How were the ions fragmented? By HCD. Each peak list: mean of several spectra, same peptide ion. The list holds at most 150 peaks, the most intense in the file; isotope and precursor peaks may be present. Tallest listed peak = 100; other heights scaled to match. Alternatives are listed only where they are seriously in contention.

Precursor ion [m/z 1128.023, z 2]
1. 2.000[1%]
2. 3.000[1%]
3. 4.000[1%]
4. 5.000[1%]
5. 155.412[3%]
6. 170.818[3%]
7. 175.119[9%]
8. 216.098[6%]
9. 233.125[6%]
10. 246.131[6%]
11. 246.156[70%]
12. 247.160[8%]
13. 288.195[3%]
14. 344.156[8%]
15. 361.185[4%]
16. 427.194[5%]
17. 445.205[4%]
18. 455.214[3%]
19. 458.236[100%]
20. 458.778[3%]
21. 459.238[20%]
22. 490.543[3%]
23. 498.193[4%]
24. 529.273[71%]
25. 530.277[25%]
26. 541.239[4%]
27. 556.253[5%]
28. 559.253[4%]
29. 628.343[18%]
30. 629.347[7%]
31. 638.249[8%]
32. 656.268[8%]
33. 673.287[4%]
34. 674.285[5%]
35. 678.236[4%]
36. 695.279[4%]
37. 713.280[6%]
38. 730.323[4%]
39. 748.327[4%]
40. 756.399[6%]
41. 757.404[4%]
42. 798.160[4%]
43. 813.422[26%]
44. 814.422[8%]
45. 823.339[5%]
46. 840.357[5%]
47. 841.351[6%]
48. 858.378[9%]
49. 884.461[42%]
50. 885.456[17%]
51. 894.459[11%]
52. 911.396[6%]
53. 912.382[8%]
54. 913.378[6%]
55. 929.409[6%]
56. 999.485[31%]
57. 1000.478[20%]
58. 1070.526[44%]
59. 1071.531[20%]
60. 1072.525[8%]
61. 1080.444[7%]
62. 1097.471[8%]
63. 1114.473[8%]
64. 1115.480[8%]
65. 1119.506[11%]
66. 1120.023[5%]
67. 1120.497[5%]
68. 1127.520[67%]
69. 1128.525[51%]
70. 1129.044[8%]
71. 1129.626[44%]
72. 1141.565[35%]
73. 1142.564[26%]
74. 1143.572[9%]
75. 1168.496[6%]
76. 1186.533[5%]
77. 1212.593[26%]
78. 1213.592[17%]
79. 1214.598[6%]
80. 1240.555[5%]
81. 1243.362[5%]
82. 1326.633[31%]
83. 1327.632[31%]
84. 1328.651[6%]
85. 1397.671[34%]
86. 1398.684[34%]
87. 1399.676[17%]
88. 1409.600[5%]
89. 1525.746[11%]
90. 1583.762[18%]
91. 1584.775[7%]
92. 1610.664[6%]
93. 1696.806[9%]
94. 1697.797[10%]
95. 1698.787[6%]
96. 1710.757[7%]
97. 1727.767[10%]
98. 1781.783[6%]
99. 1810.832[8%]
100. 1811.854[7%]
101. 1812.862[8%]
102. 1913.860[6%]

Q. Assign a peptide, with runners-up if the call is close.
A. SGAQTNNGQANAAADAGQVAPDAR
ID confidence: 99%
Not ruled out: none close

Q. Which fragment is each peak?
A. 175.119 (y1), 216.098 (b3), 246.156 (y2), 247.160 (y2 13C), 344.156 (b4), 361.185 (y3), 427.194 (b5-H2O), 445.205 (b5), 458.236 (y4), 459.238 (y4 13C), 529.273 (y5), 530.277 (y5 13C), 541.239 (b6-H2O), 559.253 (b6), 628.343 (y6), 629.347 (y6 13C), 656.268 (b7-NH3), 673.287 (b7), 713.280 (b8-NH3), 730.323 (b8), 756.399 (y7), 757.404 (y7 13C), 813.422 (y8), 814.422 (y8 13C), 840.357 (b9-H2O), 841.351 (b9-NH3), 858.378 (b9), 884.461 (y9), 885.456 (y9 13C), 911.396 (b10-H2O), 912.382 (b10-NH3), 913.378 (b10-NH3 13C), 929.409 (b10), 999.485 (y10), 1000.478 (y10 13C), 1070.526 (y11), 1071.531 (y11 13C), 1072.525 (y11 13C2), 1097.471 (b12-NH3), 1114.473 (b12), 1115.480 (b12 13C), 1119.506 (precursor-NH3 2+), 1120.023 (precursor-NH3 2+ 13C), 1141.565 (y12), 1142.564 (y12 13C), 1143.572 (y12 13C2), 1168.496 (b13-NH3), 1212.593 (y13), 1213.592 (y13 13C), 1214.598 (y13 13C2), 1326.633 (y14), 1327.632 (y14 13C), 1328.651 (y14 13C2), 1397.671 (y15), 1398.684 (y15 13C), 1399.676 (y15 13C2), 1525.746 (y16), 1610.664 (b18-NH3), 1696.806 (y18), 1697.797 (y18 13C), 1698.787 (y18 13C2), 1810.832 (y19), 1811.854 (y19 13C), 1812.862 (y19 13C2)

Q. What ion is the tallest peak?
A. Ion: y4. m/z: 458.236. Corresponds to the last 4 residues (PDAR), charge 1+.

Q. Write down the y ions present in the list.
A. y1, y2, y3, y4, y5, y6, y7, y8, y9, y10, y11, y12, y13, y14, y15, y16, y18 and y19.

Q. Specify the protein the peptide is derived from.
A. Uncharacterized protein YbgS (ybgS, P0AAV6), residues 27 to 50.

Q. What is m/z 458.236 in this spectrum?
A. The m/z 458.236 peak is y4, meaning the last 4 residues (PDAR), charge 1+.